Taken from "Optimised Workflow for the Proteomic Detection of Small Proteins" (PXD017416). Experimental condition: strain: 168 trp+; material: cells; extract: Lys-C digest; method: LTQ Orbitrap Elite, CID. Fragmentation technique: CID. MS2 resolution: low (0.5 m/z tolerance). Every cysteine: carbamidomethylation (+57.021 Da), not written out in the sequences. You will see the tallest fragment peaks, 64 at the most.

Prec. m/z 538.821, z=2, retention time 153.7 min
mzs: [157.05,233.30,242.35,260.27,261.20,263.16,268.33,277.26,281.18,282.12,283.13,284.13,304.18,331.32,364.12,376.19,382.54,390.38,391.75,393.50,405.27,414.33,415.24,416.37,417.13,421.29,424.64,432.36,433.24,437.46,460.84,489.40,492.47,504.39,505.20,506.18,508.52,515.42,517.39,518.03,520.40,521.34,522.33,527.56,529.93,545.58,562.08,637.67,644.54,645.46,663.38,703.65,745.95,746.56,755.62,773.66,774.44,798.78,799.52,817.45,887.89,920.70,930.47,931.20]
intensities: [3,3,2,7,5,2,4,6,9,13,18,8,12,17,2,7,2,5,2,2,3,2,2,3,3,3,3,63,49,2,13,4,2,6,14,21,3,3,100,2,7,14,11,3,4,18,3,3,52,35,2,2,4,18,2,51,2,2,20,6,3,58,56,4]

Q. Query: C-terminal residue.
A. K, that is, lysine.

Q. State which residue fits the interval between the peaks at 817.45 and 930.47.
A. Gap 113.02: leucine or isoleucine (L/I), residue mass 113.08.

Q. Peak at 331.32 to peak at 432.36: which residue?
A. A difference of 101.04 is observed; it matches threonine (T), residue mass 101.05.

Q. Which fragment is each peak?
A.
260.27	y2
331.32	y3
432.36	y4
545.58	y5
644.54	y6
773.66	y7
920.70	y8
460.84	y8²⁺
157.05	b1
304.18	b2
746.56	b6
817.45	b7
930.47	b8
414.33	y4-H2O
527.56	y5-H2O
755.62	y7-H2O
799.52	b7-H2O
405.27	a3
504.39	a4
529.93	prec-H2O²⁺

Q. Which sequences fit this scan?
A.
1. (carb)-LFEVITALK	90%

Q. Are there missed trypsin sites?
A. Zero.

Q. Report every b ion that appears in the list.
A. b1, b2, b6, b7 and b8.

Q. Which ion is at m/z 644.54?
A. The m/z 644.54 peak is y6, meaning the last 6 residues (VITALK), charge 1+.